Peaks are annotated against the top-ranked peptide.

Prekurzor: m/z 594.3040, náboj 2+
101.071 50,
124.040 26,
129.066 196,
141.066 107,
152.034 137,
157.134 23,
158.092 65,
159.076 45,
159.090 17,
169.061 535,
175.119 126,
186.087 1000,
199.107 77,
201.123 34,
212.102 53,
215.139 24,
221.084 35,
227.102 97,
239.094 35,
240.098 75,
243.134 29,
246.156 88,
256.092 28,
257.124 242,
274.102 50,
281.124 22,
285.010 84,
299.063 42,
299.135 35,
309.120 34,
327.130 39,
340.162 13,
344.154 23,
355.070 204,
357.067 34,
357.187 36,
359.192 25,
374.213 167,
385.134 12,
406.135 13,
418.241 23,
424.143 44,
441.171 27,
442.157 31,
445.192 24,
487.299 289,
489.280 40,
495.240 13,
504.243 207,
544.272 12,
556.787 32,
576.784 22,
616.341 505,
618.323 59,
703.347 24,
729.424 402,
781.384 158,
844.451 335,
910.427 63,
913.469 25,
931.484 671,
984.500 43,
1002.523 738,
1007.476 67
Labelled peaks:
175.119: y1 +R
246.156: y2 +A
374.213: y3 +Q
487.299: y4 +I
616.341: y5 +E
729.424: y6 +I
844.451: y7 +D
931.484: y8 +S
1002.523: y9 +A
186.087: b2 +GQ
257.124: b3 +A
344.154: b4 +S
357.187: y3-NH3
913.469: y8-H2O
556.787: y10-H2O++
169.061: b2-NH3
240.098: b3-NH3
327.130: b4-NH3
441.171: b5-H2O
442.157: b5-NH3
158.092: a2
141.066: int AS-H2O
159.076: int AS
215.139: int IE-CO
243.134: int IE
256.092: int ASD-H2O
274.102: int ASD
445.192: int SDIE
101.071: imm Q
Peptide matches:
1. GQASDIEIQAR | 99%
Mods: none; Formula: C48H82N16O19; Bond coverage: 9 of 10; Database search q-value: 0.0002; Measured neutral mass: 1186.593 Da; Residues whose order the peaks leave open: G1-Q2

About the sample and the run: Proteins were digested with trypsin. Instrument = Q Exactive HF; fragmentation = HCD.